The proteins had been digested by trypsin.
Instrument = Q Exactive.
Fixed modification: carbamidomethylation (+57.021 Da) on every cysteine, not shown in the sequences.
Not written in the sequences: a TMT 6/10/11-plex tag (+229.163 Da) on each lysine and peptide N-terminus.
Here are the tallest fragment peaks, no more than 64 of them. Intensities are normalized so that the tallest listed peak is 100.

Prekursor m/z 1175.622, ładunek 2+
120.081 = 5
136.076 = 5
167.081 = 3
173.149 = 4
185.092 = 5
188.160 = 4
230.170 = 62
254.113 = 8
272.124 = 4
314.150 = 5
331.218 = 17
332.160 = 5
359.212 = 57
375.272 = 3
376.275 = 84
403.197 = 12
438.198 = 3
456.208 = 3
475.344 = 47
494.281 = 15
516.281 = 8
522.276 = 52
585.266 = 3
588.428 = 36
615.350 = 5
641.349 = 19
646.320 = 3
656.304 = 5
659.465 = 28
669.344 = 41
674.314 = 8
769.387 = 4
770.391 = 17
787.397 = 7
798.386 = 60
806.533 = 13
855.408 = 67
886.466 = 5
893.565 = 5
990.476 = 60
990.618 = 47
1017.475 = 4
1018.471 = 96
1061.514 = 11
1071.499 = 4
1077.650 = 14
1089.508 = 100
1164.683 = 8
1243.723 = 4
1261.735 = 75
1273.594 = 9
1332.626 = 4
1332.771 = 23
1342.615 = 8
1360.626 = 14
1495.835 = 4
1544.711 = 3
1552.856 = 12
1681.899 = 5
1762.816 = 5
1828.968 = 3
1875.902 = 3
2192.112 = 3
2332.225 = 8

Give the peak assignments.
120.081,imm F
136.076,imm Y
167.081,internal PS-18
185.092,internal PS
230.170,whole tag
254.113,internal PSS-18
272.124,internal PSS
331.218,a1
332.160,internal YAP
359.212,b1
376.275,y1
403.197,internal PSFA
456.208,internal PSSPS
475.344,y2
494.281,a2
516.281,internal PSFAL
522.276,b2
588.428,y3
615.350,internal PSFALV
641.349,a3
659.465,y4
669.344,b3
770.391,a4
798.386,b4
806.533,y5
855.408,b5
893.565,y6
990.476,a6
990.618,y7
1018.471,b6
1061.514,a7
1071.499,b7-18
1077.650,y8
1089.508,b7
1164.683,y9
1243.723,y10-18
1261.735,y10
1273.594,b9
1332.626,a10
1332.771,y11
1342.615,b10-18
1360.626,b10
1495.835,y12
1544.711,b12
1552.856,y13
1681.899,y14
1762.816,b14
1828.968,y15
1875.902,b15

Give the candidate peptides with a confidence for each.
EYFEGYAPSSPSFALVK [99%]